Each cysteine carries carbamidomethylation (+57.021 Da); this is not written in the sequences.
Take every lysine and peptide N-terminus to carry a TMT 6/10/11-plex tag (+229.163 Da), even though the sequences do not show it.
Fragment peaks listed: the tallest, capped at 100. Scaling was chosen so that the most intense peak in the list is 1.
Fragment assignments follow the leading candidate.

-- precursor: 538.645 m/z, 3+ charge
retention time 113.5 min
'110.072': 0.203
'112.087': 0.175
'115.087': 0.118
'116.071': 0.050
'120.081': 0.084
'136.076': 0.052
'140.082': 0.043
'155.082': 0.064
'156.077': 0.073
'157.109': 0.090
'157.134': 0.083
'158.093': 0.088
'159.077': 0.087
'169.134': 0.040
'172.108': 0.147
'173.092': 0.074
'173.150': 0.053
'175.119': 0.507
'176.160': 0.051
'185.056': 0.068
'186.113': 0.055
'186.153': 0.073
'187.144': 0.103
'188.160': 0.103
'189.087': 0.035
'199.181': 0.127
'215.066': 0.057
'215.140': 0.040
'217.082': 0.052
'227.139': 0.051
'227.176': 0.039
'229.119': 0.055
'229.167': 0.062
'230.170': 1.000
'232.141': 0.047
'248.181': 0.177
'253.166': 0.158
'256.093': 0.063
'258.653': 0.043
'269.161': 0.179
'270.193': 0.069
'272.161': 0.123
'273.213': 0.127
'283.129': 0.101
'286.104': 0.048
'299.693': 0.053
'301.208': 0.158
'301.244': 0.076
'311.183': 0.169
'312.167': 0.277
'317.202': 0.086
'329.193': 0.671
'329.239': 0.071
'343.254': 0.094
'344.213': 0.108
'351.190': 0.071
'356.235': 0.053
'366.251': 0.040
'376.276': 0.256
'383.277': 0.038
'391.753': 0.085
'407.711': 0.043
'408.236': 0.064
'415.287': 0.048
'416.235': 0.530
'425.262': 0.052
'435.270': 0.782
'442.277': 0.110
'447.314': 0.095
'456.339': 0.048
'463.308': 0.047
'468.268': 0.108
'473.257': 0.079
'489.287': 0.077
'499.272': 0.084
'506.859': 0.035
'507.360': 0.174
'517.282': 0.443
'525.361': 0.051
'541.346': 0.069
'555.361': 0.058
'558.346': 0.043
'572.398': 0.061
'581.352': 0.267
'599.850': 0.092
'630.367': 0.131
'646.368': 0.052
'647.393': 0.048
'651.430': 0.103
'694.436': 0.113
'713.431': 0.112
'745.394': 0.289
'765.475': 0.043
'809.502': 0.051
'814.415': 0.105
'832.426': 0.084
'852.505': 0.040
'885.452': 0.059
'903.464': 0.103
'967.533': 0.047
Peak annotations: 230.170 = intact tag, 435.270 = y8^2+, 329.193 = y3, 416.235 = b2, 175.119 = y1, 517.282 = b3, 745.394 = b5, 312.167 = y3-NH3, 581.352 = y5-NH3, 112.087 = imm. R-NH3, 311.183 = y3-H2O, 301.208 = b1, 630.367 = b4, 199.181 = int. LL-CO, 273.213 = a1, 272.161 = int. SAL, 694.436 = y6-NH3, 468.268 = y4-NH3, 814.415 = b6-H2O, 903.464 = b7, 187.144 = int. TL-CO, 599.850 = y11^2+, 157.109 = y1-H2O, 158.093 = y1-NH3, 159.077 = int. SA, 391.753 = y7^2+, 499.272 = b3-H2O, 832.426 = b6, 489.287 = a3, 270.193 = int. LR, 155.082 = int. PG, 885.452 = b7-H2O, 229.119 = int. LD, 356.235 = y6^2+, 299.693 = y5^2+, 217.082 = int. DT, 967.533 = y9-NH3, 232.141 = y2, 765.475 = y7-NH3, 215.140 = int. TL, 852.505 = y8-NH3, 227.176 = int. LL, 383.277 = int. LLR, 189.087 = int. DT-CO
First choice: ADTLDSALLRPGR [99%]
Theoretical neutral mass: 1612.9100 Da | Share of listed intensity explained: 63% | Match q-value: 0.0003 | Order not shown by the fragments: L9-R10

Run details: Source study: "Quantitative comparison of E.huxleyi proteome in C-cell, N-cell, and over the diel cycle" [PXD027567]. This one is from Emiliania huxleyi. Proteins were cut into peptides with trypsin. Instrument: Q Exactive HF; fragmentation: HCD.